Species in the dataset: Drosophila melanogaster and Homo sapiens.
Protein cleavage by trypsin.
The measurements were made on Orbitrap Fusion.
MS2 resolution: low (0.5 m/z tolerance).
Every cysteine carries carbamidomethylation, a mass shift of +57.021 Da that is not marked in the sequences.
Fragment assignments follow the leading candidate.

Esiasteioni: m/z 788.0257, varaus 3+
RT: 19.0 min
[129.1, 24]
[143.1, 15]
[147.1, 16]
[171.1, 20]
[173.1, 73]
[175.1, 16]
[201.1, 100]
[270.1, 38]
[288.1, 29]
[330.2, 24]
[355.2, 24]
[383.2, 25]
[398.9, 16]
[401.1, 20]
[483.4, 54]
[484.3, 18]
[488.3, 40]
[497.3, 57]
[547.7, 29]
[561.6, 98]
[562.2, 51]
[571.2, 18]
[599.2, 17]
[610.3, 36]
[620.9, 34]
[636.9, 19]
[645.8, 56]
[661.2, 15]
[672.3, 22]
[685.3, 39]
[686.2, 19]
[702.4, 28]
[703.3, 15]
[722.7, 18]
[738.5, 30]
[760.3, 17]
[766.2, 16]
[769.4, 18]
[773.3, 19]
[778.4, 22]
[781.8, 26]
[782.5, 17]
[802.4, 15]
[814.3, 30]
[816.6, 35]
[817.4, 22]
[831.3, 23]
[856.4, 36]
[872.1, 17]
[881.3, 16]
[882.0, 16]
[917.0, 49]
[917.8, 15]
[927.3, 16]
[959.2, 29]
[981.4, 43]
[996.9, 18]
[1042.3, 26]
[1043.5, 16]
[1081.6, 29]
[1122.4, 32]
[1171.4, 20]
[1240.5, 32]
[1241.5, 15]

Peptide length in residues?
Residue count: 22.

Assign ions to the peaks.
175.1 → y1
571.2 → y5
685.3 → y6
814.3 → y7
927.3 → y8
1042.3 → y9
1171.4 → y10
636.9 → y11++
672.3 → y12++
722.7 → y13++
773.3 → y14++
816.6 → y15++
881.3 → y16++
917.0 → y17++
981.4 → y18++
1081.6 → y20++
201.1 → b2
288.1 → b3
401.1 → b4
817.4 → b8
661.2 → b13++
330.2 → y3-NH3
270.1 → b3-H2O
383.2 → b4-H2O
173.1 → a2
686.2 → y6 13C
1043.5 → y9 13C

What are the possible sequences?
AESLEAESTTATEDLENSHATR
Reliability: confident, 99%

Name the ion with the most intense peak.
The identity of the m/z 201.1 peak is b2: the first 2 residues (AE), charge 1+.